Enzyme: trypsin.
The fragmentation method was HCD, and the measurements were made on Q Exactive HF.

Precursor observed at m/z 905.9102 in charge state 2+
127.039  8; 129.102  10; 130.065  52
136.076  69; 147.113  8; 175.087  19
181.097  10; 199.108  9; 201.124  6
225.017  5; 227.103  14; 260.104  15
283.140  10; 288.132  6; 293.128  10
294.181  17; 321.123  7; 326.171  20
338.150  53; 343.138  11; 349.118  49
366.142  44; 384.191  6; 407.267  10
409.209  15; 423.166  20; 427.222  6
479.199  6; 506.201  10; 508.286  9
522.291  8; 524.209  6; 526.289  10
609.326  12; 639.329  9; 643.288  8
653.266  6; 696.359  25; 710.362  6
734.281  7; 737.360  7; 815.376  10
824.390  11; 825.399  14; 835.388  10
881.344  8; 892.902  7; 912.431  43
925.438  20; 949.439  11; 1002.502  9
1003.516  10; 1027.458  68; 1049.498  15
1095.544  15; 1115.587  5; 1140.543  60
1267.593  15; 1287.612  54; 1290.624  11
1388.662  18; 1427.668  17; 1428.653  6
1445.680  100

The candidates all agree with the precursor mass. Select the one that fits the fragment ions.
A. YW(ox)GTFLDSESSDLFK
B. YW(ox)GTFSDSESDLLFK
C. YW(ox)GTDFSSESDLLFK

A; YW(ox)GTFLDSESSDLFK.

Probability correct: 90%
Fragment annotation: 147.113 (y1) | 294.181 (y2) | 407.267 (y3) | 522.291 (y4) | 609.326 (y5) | 696.359 (y6) | 825.399 (y7) | 912.431 (y8) | 1027.458 (y9) | 1140.543 (y10) | 1287.612 (y11) | 1388.662 (y12) | 1445.680 (y13) | 824.390 (y14 2+) | 366.142 (b2) | 423.166 (b3) | 524.209 (b4) | 129.102 (y1-H2O) | 1427.668 (y13-H2O) | 1428.653 (y13-NH3) | 815.376 (y14-H2O 2+) | 506.201 (b4-H2O) | 653.266 (b5-H2O) | 338.150 (a2) | 260.104 (int W(ox)G) | 136.076 (Y immonium)